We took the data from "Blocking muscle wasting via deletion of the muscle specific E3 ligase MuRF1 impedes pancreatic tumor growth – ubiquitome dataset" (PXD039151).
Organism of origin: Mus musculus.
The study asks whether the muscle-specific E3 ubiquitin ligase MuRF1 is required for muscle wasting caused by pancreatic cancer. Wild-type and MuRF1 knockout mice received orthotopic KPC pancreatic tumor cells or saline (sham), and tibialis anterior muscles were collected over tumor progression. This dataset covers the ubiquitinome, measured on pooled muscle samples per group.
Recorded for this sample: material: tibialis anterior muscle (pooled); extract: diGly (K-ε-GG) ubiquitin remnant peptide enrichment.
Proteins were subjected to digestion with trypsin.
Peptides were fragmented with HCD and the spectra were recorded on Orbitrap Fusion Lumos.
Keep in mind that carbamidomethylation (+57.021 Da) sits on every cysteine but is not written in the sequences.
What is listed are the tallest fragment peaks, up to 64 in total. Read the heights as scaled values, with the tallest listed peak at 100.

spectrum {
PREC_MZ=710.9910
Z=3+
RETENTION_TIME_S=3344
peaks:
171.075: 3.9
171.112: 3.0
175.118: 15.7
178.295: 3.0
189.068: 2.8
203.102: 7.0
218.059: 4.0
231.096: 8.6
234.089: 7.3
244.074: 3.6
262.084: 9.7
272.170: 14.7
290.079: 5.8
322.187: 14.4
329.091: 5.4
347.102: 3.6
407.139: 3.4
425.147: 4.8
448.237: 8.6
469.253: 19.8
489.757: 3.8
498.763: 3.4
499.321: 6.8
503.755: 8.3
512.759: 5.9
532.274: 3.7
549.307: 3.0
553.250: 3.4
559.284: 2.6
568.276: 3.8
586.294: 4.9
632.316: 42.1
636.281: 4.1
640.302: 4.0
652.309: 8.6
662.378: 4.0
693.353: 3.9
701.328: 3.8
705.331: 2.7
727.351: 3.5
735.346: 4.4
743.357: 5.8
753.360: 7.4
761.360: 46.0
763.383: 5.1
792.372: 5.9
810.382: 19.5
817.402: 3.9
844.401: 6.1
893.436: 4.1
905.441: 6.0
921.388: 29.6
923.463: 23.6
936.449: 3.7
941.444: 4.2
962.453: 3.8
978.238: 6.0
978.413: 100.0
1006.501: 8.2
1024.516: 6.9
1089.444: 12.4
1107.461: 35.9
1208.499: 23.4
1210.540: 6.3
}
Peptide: CTYKVTGLTEGCEYFFR
Posterior probability: 99%
Alternative assignments: none close
Mods: only the fixed ones
Chemical formula: C95H139N23O29S2
Precursor mass error: -1.8 ppm
Intensity explained: 80%
Cleavages seen: 15 of 16
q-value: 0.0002
From protein: Titin (Ttn, A2ASS6)
Protein's organism: Mus musculus
Precursor neutral mass: 2129.951 Da
Assigned peaks: 978.413 -> y(7), 761.360 -> y(5), 632.316 -> y(4), 1107.461 -> y(8), 921.388 -> y(6), 923.463 -> b(8), 1208.499 -> y(9), 469.253 -> y(3), 810.382 -> b(7), 175.118 -> y(1), 322.187 -> y(2), 1089.444 -> y(8)-H2O, 262.084 -> b(2), 652.309 -> b(5), 231.096 -> int. TE, 503.755 -> b(9)-H2O(2+), 1006.501 -> b(9)-H2O, 753.360 -> b(6), 234.089 -> a(2), 203.102 -> int. TE-CO, 1024.516 -> b(9), 905.441 -> b(8)-H2O, 792.372 -> b(7)-H2O, 512.759 -> b(9)(2+), 743.357 -> y(5)-H2O, 290.079 -> int. CE, 329.091 -> int. EGC-H2O, 425.147 -> b(3), 735.346 -> b(6)-H2O, 218.059 -> int. GC, 568.276 -> b(10)-H2O(2+), 347.102 -> int. EGC, 244.074 -> b(2)-H2O, 553.250 -> b(4), 407.139 -> b(3)-H2O, 171.112 -> int. GL